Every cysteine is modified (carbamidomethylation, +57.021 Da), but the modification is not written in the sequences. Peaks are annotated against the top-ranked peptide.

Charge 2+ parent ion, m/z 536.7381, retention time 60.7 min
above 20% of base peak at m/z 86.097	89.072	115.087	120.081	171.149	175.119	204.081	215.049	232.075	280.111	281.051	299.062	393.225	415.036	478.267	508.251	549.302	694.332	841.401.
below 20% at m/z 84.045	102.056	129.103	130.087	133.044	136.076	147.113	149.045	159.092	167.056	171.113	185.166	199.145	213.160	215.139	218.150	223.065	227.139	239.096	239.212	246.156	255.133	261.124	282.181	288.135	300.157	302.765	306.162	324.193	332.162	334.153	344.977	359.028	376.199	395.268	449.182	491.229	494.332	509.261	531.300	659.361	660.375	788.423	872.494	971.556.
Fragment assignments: [(841.401, "y6"), (694.332, "y5"), (120.081, "immonium F"), (232.075, "b2"), (393.225, "y3"), (508.251, "y4"), (175.119, "y1"), (204.081, "a2"), (449.182, "int(FWD)"), (246.156, "y2"), (133.044, "immonium C(cam)"), (159.092, "immonium W"), (376.199, "y3-NH3"), (491.229, "y4-NH3")]
Candidate: ACFWDFAR - 99%
Molecular formula: C50H65N13O12S | Calculated monoisotopic mass: 1071.4596 Da | Precursor mass error: +1.9 ppm | Cleavages seen: 6 of 7 | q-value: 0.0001 | Source protein: Microtubule-associated protein futsch (futsch, Q9W596) | Measured neutral mass: 1071.462 Da | Order not shown by the fragments: A1-C2

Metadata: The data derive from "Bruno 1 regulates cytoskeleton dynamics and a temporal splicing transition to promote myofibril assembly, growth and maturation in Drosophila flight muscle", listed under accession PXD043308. This one is from Drosophila melanogaster. Experimental condition: material: flight muscle. Protease used: trypsin. Fragmentation was carried out by HCD, with Q Exactive HF as the instrument.